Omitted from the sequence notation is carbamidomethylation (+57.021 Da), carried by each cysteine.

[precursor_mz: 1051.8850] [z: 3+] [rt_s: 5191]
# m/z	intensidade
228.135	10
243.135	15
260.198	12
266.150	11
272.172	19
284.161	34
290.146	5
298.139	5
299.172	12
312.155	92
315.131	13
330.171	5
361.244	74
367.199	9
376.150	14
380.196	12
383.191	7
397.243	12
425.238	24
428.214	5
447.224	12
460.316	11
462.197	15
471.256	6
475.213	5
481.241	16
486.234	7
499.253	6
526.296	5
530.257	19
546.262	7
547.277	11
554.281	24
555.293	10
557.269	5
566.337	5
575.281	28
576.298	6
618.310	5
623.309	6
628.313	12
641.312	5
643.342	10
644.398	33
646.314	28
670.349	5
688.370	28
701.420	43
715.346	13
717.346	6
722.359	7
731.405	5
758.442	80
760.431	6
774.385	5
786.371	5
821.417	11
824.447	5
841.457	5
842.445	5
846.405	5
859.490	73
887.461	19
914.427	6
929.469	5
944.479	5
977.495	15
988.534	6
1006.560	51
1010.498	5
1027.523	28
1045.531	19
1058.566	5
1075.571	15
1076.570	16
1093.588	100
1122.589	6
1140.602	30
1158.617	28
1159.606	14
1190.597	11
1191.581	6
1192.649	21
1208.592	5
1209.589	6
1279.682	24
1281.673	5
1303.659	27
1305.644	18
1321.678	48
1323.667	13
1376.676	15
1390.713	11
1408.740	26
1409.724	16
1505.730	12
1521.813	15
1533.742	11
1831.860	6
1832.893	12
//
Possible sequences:
- IGGAEFLAQGTLYPDVIESVSFTGGPSVTIK [very high]
Modified residues: none; Mass error: +1.6 ppm; Share of listed intensity explained: 69%; Cleavages seen: 24 of 30; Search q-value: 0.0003; Observed mass: 3152.633 Da
Fragment assignments: b3+ at 228.135 | IE internal at 243.135 | y2+ at 260.198 | PSV-H2O internal at 266.150 | PSV internal at 284.161 | b4+ at 299.172 | PDV internal at 312.155 | GGAE internal at 315.131 | y3+ at 361.244 | YPD internal at 376.150 | PDVI internal at 425.238 | b5+ at 428.214 | y4+ at 460.316 | PDVIE internal at 554.281 | b6-H2O+ at 557.269 | b6+ at 575.281 | PDVIES internal at 641.312 | y6+ at 644.398 | b7-H2O+ at 670.349 | b7+ at 688.370 | y7+ at 701.420 | y8+ at 758.442 | y9+ at 859.490 | b9+ at 887.461 | b10+ at 944.479 | y10-H2O+ at 988.534 | y10+ at 1006.560 | b11-H2O+ at 1027.523 | b11+ at 1045.531 | y11-H2O+ at 1075.571 | y11-NH3+ at 1076.570 | y11+ at 1093.588 | b12-H2O+ at 1140.602 | b12+ at 1158.617 | y12+ at 1192.649 | y13+ at 1279.682 | y25-NH3++ at 1281.673 | b13-H2O+ at 1303.659 | b13+ at 1321.678 | y14-H2O+ at 1390.713 | y14+ at 1408.740 | y15+ at 1521.813 | b15+ at 1533.742

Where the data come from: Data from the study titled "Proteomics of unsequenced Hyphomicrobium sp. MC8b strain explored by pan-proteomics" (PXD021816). Sample origin: Hyphomicrobium sp. MC8b. Recorded for this sample: strain: MC8b; material: cells; medium: mineral minimal medium; time: exponential phase; genome: PRJEB40967. The digestion used trypsin. What were the spectra measured on? Q Exactive HF.